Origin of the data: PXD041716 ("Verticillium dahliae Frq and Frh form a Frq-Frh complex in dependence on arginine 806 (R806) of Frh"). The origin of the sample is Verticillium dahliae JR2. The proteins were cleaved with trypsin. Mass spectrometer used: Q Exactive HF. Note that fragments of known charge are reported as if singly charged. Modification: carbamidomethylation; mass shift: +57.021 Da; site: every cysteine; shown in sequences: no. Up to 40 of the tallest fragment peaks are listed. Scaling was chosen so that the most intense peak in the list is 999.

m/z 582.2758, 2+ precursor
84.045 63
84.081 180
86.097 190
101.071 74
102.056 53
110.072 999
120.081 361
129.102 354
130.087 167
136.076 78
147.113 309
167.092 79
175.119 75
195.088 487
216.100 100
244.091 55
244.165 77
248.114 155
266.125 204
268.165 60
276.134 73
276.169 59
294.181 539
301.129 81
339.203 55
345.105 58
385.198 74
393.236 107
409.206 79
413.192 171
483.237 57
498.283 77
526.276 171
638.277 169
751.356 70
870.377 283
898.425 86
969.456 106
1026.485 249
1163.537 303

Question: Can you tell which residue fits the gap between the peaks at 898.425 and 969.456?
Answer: The distance between the peaks is 71.031, which fits the residue mass of alanine (A), 71.037.

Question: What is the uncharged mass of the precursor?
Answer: 1162.537 Da; that is (m/z − 1.00728) times 2.

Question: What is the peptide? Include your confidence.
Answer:
1) HGAFIGGDDFK, confident, 99%

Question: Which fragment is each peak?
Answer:
- 84.081: K-NH3 immonium
- 86.097: L/I immonium
- 110.072: H immonium
- 120.081: F immonium
- 129.102: y1-H2O
- 130.087: y1-NH3
- 147.113: y1
- 167.092: a2
- 195.088: b2
- 248.114: b3-H2O
- 266.125: b3
- 276.134: int(GAF)
- 276.169: y2-H2O
- 294.181: y2
- 345.105: int(GGDD)
- 385.198: a4
- 409.206: y3
- 413.192: b4
- 498.283: a5
- 526.276: b5
- 638.277: y6
- 751.356: y7
- 870.377: b9
- 898.425: y8
- 969.456: y9
- 1026.485: y10

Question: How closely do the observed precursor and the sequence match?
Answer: Theoretical m/z = 582.2776, thus error = -3.2 ppm.